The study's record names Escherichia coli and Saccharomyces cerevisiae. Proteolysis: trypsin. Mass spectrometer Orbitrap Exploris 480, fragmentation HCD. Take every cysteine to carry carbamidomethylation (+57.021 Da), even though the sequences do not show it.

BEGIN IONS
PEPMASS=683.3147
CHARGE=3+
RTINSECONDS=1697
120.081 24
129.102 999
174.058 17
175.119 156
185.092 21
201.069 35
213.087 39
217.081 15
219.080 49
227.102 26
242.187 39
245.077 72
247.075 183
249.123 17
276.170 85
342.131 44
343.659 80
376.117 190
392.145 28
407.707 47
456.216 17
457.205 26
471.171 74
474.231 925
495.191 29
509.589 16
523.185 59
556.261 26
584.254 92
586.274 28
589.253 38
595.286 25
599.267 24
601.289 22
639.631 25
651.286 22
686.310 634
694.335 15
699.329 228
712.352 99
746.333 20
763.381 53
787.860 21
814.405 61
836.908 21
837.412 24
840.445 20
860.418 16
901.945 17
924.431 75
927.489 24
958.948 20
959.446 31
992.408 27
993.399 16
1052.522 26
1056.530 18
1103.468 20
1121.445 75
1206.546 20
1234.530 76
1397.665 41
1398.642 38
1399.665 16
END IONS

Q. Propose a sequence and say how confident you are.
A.
  MDEFKPEDELKPDPSDR 99%

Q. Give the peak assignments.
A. 120.081 (imm. F) | 175.119 (y1) | 185.092 (internal-PS) | 213.087 (internal-PD) | 217.081 (internal-DE-CO) | 219.080 (a2) | 227.102 (internal-PE) | 242.187 (internal-LK) | 245.077 (internal-DE) | 247.075 (b2) | 276.170 (internal-FK) | 342.131 (internal-PED) | 343.659 (y6++) | 376.117 (b3) | 392.145 (internal-DEF) | 407.707 (y7++) | 456.216 (y4-H2O) | 457.205 (y4-NH3) | 471.171 (internal-PEDE) | 474.231 (y4) | 495.191 (a4) | 523.185 (b4) | 584.254 (internal-PEDEL) | 589.253 (y5) | 601.289 (y15+++) | 639.631 (y16+++) | 651.286 (b5) | 686.310 (y6) | 699.329 (y12++) | 712.352 (internal-PEDELK) | 763.381 (y13++) | 787.860 (b13++) | 814.405 (y7) | 836.908 (y14++) | 837.412 (y14++ iso1) | 927.489 (y8) | 958.948 (y16++) | 959.446 (y16++ iso1) | 992.408 (b8) | 1056.530 (y9) | 1121.445 (b9) | 1234.530 (b10) | 1397.665 (y12)